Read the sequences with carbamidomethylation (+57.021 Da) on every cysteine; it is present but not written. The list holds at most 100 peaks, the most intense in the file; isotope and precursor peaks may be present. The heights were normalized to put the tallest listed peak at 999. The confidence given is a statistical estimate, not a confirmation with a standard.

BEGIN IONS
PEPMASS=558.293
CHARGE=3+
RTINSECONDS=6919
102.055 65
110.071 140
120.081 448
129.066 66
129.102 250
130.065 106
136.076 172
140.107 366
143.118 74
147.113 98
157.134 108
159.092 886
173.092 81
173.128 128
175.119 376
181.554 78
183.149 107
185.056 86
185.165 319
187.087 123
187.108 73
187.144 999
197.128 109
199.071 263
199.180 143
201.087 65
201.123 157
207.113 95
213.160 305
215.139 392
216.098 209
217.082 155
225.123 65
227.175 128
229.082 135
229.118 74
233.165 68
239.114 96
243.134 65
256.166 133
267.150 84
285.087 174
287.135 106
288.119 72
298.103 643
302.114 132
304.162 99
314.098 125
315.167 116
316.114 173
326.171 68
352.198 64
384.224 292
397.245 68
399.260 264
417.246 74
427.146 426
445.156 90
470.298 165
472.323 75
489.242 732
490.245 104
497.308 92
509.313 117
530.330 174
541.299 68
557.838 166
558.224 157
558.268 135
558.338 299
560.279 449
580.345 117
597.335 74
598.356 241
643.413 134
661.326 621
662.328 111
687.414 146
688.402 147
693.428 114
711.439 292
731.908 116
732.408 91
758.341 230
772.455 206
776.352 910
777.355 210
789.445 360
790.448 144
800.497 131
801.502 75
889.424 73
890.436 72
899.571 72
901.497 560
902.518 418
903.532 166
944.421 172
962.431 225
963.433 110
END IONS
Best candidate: TIK(+56.03)AQIWDTAGQER, probability 90%
Mods: propionylation on K3; Chemical formula: C73H117N21O24; Calculated mass: 1671.8580 Da; Cleavages seen: 11 of 13
Peak assignments: {"175.119": "y(1)", "304.162": "y(2)", "489.242": "y(4)", "560.279": "y(5)", "661.326": "y(6)", "776.352": "y(7)", "962.431": "y(8)", "215.139": "b(2)", "399.260": "b(3)", "470.298": "b(4)", "598.356": "b(5)", "711.439": "b(6)", "287.135": "y(2)-17", "758.341": "y(7)-18", "944.421": "y(8)-18", "197.128": "b(2)-18", "580.345": "b(5)-18", "693.428": "b(6)-18", "187.144": "a(2)", "288.119": "internal DTA", "384.224": "internal K(+56.03)AQ", "497.308": "internal IK(+56.03)AQ", "102.055": "E immonium", "159.092": "W immonium", "490.245": "y(4)+i", "662.328": "y(6)+i", "777.355": "y(7)+i", "963.433": "y(8)+i"}

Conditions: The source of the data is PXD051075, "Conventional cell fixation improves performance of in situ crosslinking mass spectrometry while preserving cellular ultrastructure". Organisms in this study: Escherichia coli and Homo sapiens. The study tests whether pre-fixing cells with 4% formaldehyde, optionally followed by Triton X-100 permeabilization, preserves cell structure and improves in situ protein labeling and crosslinking for crosslinking mass spectrometry. These runs are monovalent NHS-ester labeling experiments in A549 lung carcinoma cells, comparing live cells with formaldehyde-fixed and fixed plus permeabilized cells, to measure the percent of the proteome labeled. Sample conditions: strain: A549; material: cells; treatment: no fixation; dose: 1 mM labeling reagent; time: 30 min labeling; medium: Ham's F-12K with 10% FBS. Protease used: trypsin. Mass spectrometer Orbitrap Eclipse, fragmentation HCD.